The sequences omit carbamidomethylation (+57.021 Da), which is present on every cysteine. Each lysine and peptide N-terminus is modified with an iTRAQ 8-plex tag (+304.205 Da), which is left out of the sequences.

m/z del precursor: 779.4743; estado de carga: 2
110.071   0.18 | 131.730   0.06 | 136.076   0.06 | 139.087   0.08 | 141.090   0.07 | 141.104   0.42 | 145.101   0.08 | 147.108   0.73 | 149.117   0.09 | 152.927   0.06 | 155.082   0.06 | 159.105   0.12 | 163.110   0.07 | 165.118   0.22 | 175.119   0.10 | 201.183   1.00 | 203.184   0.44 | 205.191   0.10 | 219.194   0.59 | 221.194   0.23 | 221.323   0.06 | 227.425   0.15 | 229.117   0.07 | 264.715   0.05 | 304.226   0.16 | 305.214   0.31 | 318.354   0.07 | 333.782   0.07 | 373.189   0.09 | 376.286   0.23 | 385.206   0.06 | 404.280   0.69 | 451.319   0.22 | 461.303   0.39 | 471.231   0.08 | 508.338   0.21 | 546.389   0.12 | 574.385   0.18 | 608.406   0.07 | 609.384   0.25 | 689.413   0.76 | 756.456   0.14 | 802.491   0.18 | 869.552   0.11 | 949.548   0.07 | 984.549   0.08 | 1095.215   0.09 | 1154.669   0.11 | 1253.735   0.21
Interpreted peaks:
305.21: intact tag
376.29: a1
404.28: b1
451.32: y1
461.30: b2
508.34: y2
546.39: a3
574.39: b3
609.38: y3
689.41: b4
756.46: y4
802.49: b5
869.55: y5
949.55: b6
984.55: y6
1154.67: y8
Candidate: VGIDIFTGK
Est. probability: 99%
Monoisotopic mass: 1556.9388 Da
Mass error: -3.0 ppm
Explained intensity: 40%
Backbone bonds with an ion: 8 of 8
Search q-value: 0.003
Observed mass: 1556.934 Da
Residues whose order the peaks leave open: none

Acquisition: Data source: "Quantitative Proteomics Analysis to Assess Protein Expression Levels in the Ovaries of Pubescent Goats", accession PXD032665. The sample was taken from Capra hircus. Conditions of this sample: strain: Anhui white goat; material: ovary; itraq mix: prepubertal and pubertal ovaries. For digestion, trypsin was used. Note that the instrument was Q Exactive HF.